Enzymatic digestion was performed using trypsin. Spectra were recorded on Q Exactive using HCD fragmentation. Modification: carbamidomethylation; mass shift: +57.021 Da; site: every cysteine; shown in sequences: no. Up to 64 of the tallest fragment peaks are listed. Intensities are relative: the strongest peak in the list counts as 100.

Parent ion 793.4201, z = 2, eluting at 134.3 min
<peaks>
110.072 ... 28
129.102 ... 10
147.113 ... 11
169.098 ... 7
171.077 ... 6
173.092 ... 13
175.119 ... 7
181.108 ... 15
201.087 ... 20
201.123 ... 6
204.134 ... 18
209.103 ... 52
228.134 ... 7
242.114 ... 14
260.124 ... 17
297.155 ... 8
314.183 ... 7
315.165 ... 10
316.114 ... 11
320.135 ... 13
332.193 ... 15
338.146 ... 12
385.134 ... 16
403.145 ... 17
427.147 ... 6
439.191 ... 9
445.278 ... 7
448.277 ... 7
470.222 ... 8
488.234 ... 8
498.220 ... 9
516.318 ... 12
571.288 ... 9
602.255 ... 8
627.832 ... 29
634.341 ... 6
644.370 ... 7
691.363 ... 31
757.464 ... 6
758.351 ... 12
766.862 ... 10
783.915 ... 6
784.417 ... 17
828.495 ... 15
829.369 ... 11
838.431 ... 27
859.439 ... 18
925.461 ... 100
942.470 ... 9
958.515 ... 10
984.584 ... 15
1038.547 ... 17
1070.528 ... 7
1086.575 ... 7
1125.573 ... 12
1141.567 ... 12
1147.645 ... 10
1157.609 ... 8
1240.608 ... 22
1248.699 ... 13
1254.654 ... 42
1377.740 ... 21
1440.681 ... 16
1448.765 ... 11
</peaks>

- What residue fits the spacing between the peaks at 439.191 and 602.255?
  The step is 163.064; tyrosine (Y) has residue mass 163.063 and matches it.

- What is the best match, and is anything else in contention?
  HAETYGVALQALQGK
Certainty: 99%

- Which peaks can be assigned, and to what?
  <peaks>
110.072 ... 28 imm H
129.102 ... 10 y1-H2O
147.113 ... 11 y1
169.098 ... 7 unknown
171.077 ... 6 unknown
173.092 ... 13 int AE-CO
175.119 ... 7 unknown
181.108 ... 15 a2
201.087 ... 20 int AE
201.123 ... 6 unknown
204.134 ... 18 y2
209.103 ... 52 b2
228.134 ... 7 int GVA
242.114 ... 14 unknown
260.124 ... 17 unknown
297.155 ... 8 unknown
314.183 ... 7 y3-H2O
315.165 ... 10 y3-NH3
316.114 ... 11 unknown
320.135 ... 13 b3-H2O
332.193 ... 15 y3
338.146 ... 12 b3
385.134 ... 16 unknown
403.145 ... 17 unknown
427.147 ... 6 unknown
439.191 ... 9 b4
445.278 ... 7 y4
448.277 ... 7 unknown
470.222 ... 8 unknown
488.234 ... 8 unknown
498.220 ... 9 unknown
516.318 ... 12 y5
571.288 ... 9 b11++
602.255 ... 8 b5
627.832 ... 29 b12++
634.341 ... 6 unknown
644.370 ... 7 y6
691.363 ... 31 unknown
757.464 ... 6 y7
758.351 ... 12 b7
766.862 ... 10 unknown
783.915 ... 6 unknown
784.417 ... 17 prec-H2O++
828.495 ... 15 y8
829.369 ... 11 unknown
838.431 ... 27 unknown
859.439 ... 18 unknown
925.461 ... 100 unknown
942.470 ... 9 b9
958.515 ... 10 unknown
984.584 ... 15 y10
1038.547 ... 17 unknown
1070.528 ... 7 b10
1086.575 ... 7 unknown
1125.573 ... 12 unknown
1141.567 ... 12 b11
1147.645 ... 10 y11
1157.609 ... 8 unknown
1240.608 ... 22 unknown
1248.699 ... 13 y12
1254.654 ... 42 b12
1377.740 ... 21 y13
1440.681 ... 16 unknown
1448.765 ... 11 y14
</peaks>

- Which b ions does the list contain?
  b2, b3, b4, b5, b7, b9, b10, b11 and b12.

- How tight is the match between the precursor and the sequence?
  The deviation from the calculated m/z of 793.4203 is -0.2 ppm.

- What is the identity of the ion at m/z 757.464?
  It is y7 at m/z 757.464: the last 7 residues (LQALQGK), charge 1+.

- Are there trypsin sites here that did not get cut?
  None present.